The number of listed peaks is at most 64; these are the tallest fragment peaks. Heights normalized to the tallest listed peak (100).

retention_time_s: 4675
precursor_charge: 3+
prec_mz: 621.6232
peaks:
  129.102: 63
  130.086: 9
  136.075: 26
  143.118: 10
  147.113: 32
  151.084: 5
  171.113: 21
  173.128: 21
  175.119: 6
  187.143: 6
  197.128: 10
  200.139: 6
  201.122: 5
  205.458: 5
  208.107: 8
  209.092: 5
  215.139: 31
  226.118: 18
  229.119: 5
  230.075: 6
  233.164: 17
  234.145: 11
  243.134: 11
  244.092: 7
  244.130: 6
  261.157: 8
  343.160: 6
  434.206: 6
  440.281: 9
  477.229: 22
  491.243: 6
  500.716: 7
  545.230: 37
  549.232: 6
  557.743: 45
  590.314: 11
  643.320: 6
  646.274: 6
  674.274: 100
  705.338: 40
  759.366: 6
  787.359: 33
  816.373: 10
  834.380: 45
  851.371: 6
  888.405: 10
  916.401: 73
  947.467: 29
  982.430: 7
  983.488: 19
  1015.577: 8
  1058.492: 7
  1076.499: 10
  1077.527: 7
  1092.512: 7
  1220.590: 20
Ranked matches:
1. GRTDDEIELEDINESK (confidence 99%)
Modifications: none; Precursor mass error: -3.4 ppm; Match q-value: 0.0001; Protein match: Probable phospholipid-transporting ATPase DNF3 (DNF3, Q12674); Protein positions: 29-44; Precursor neutral mass: 1861.848 Da
Identified fragments: y1 (147.113), y2 (234.145), y4 (477.229), y5 (590.314), y6 (705.338), y7 (834.380), y8 (947.467), b5 (545.230), b6 (674.274), b7 (787.359), b8 (916.401), y1-18 (129.102), y1-17 (130.086), y7-18 (816.373), y9-18 (1058.492), a6 (646.274), a7 (759.366), a8 (888.405), internal DI-28 (201.122), internal EI-28 (215.139), internal DI (229.119), internal EI (243.134), internal NE (244.092), internal DIN (343.160)

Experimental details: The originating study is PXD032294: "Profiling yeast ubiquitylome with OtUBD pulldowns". This one is from Saccharomyces cerevisiae. The sample: material: whole cell lysate, affinity pulldown eluate; medium: YPD; time: mid-exponential phase. Proteins were subjected to digestion with trypsin. Note that the instrument was Q Exactive.